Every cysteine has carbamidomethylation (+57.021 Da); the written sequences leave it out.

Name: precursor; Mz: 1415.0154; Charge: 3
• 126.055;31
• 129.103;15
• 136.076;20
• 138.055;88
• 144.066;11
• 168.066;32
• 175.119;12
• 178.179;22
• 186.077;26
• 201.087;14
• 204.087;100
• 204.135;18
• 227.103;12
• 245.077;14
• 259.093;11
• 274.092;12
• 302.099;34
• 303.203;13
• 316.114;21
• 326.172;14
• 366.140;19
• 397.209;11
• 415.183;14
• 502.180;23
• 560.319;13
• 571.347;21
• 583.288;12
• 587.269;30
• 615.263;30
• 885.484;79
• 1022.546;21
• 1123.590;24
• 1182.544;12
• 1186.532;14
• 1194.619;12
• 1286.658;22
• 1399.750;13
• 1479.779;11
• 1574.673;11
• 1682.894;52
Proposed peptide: AEDEGIICVEGMAGGAVHIDYNCVPSVIYTHPEVAWVGK
Confidence: 0.75
Competing matches: AEDEGILCVEGMAGGAVHIDYNCVPSVIYTHPEVAWVGK (prob. 0.15)
The I/L forms fit the peaks equally well.
Peak identities (first sequence):
| m/z | ion |
|---|---|
| 885.484 | y8 |
| 1682.894 | y15 |
| 302.099 | int(DEG) |
| 615.263 | b6 |
| 587.269 | a6 |
| 1123.590 | y10 |
| 502.180 | b5 |
| 1286.658 | y11 |
| 1022.546 | y9 |
| 316.114 | b3 |
| 136.076 | Y immonium |
| 204.135 | y2 |
| 129.103 | y1-H2O |
| 326.172 | int(PEV) |
| 201.087 | b2 |
| 415.183 | int(DEGI) |
| 560.319 | y5 |
| 1399.750 | y12 |
| 303.203 | y3 |
| 583.288 | int(PEVAW) |
| 397.209 | int(PEVA) |

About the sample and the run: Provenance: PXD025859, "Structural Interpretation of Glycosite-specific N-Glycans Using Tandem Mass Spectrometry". The study develops StrucGP, an algorithm for interpreting site-specific N-glycan structures on intact glycopeptides from tandem mass spectra. Intact glycopeptides from mouse brain, Drosophila cells and a mixture of four standard glycoproteins were analysed, using different combinations of desalting and enrichment columns and exoglycosidase digestions (sialidase, fucosidase, hexosaminidase, galactosidase) to validate the structure assignments. Conditions of this sample: organism: Mus musculus; material: brain; treatment: untreated; extract: MAX glycopeptide enrichment. Protease used: trypsin. MS instrument: Orbitrap Fusion Lumos | fragmentation: HCD.